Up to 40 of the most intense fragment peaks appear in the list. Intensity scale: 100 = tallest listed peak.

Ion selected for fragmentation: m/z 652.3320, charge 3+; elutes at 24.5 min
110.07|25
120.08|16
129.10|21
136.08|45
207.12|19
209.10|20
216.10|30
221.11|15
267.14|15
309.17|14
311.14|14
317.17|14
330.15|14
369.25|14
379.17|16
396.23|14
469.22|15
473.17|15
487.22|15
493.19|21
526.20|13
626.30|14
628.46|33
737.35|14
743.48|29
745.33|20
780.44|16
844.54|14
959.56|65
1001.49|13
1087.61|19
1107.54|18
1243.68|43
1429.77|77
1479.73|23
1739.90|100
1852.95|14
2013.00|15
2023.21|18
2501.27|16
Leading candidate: SQYM[Oxidation]WGVQDTDLVLRK
Conf.: very strong
Other contenders: none close
Error: +6.3 ppm; Intensity explained: 53%; Precursor neutral mass: 1953.974 Da; Stretches of unproven order: S1-Q2, G6-V7, L12-K16
Matched peaks:
628.46 → y5+
743.48 → y6+
844.54 → y7+
959.56 → y8+
1087.61 → y9+
1243.68 → y11+
1429.77 → y12+
1739.90 → y14+
216.10 → b2+
379.17 → b3+
526.20 → b4+
129.10 → y1-H2O+
136.08 → imm Y

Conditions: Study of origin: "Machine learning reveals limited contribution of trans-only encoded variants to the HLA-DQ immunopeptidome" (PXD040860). Derived from Homo sapiens. Recorded for this sample: run type: fraction series; strain: IHW09063; material: HLA-homozygous B lymphoblastoid cells; medium: RPMI with 15% fetal bovine serum and sodium pyruvate; extract: HLA-DQ-bound peptides (SPVL3 antibody affinity eluate); fraction: RP-HPLC fraction 23. No protease was used to prepare these peptides. Which instrument? TripleTOF 5600.